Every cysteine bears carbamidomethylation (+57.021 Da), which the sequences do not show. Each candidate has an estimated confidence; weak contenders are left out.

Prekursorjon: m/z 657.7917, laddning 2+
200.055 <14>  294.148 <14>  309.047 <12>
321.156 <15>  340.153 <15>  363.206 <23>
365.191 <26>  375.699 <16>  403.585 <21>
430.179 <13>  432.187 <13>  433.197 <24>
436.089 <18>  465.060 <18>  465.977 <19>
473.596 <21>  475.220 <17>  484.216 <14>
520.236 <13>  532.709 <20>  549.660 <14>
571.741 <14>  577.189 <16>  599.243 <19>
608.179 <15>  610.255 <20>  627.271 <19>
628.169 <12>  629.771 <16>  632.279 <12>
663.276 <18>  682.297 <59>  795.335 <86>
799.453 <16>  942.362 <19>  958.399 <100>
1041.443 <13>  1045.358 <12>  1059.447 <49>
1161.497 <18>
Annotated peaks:
433.197 y4-NH3
520.236 b5
571.741 y10-H2O++
610.255 y5
795.335 y7
958.399 y8
1041.443 y9-H2O
1059.447 y9
Best match: GPTTYNACSSTR, probability 90%
Share of listed intensity explained: 36%
Cleavages seen: 4 of 11
Source protein: Hydrogenase-1 small chain (hyaA, P69739)
Protein positions: 268-279
Protein's organism: Escherichia coli
Neutral mass: 1313.569 Da

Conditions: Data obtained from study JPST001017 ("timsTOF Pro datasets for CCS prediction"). The sample was taken from Escherichia coli. Recorded for this sample: run type: fraction series; extract: tryptic digest, SCX StageTip fractionation; fraction: SCX fraction 2. Proteins were digested with trypsin. The instrument used was timsTOF Pro.